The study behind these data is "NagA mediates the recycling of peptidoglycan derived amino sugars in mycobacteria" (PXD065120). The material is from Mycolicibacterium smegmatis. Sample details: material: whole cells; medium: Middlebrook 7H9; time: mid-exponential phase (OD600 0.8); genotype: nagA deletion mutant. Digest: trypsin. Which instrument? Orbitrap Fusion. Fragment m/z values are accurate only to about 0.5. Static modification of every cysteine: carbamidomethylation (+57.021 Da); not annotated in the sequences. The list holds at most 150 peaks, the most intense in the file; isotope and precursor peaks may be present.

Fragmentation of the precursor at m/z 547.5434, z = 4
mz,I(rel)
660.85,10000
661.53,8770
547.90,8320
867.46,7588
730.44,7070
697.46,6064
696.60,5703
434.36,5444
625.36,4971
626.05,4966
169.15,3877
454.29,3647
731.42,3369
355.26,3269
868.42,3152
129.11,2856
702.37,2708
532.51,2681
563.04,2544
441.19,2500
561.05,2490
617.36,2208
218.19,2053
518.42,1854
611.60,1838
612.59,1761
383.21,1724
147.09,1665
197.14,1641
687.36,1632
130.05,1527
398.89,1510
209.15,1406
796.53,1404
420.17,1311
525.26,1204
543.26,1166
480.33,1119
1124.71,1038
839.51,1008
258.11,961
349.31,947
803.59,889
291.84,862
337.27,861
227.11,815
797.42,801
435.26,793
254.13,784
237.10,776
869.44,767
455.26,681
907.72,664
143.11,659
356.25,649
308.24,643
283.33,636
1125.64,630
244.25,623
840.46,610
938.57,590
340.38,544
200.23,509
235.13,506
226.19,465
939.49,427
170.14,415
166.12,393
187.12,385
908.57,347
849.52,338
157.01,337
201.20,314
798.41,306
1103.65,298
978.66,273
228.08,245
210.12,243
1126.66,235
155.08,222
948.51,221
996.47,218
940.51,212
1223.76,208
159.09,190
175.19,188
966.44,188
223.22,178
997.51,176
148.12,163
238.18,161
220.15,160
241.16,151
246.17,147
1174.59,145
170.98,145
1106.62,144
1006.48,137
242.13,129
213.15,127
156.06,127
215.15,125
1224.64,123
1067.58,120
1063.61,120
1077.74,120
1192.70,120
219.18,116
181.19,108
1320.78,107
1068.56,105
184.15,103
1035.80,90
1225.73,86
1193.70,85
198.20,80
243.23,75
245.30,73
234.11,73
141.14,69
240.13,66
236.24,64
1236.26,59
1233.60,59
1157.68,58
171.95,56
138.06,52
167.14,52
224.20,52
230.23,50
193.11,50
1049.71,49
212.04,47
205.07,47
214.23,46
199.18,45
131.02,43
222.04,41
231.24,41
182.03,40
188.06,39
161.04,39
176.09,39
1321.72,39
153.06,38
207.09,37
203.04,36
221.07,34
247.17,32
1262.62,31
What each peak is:
y1 +K 147.09
y2 +A 218.19
y3 +H 355.26
y4 +V 454.29
y5(2+) +K 291.84
y6 +D 697.46
y6(2+) 349.31
y7 +V 796.53
y7(2+) 398.89
y9 +AA 938.57
y11 +GE 1124.71
y11(2+) 563.04
y12 +V 1223.76
b2 +RT 258.11
b5 +EET 617.36
b6 +L 730.44
b9(2+) +HPV 532.51
b10(2+) +G 561.05
b11(2+) +E 625.36
b13(2+) +AA 696.60
b15(2+) +VD 803.59
y2-18 200.23
y3-18 337.27
b13-18(2+) 687.36
a6 702.37
a7 839.51
a1 or y1-18 129.11
b7(2+) or y8(2+) 434.36
y13(3+) or b12(3+) 441.19
b12(2+) or y13(2+) 660.85
prec-18(4+) 543.26
y3 isotope 356.25
y4 isotope 455.26
b6 isotope 731.42
y7 isotope 797.42
y9 isotope 939.49
y11 isotope 1125.64
y12 isotope 1224.64
Best candidate: RTEETLHPVGEAAVDKVHAK, probability 99%
Molecular formula: C94H155N29O31
Error: +0.1 ppm
Cleavages seen: 14 of 19
Precursor neutral mass: 2186.144 Da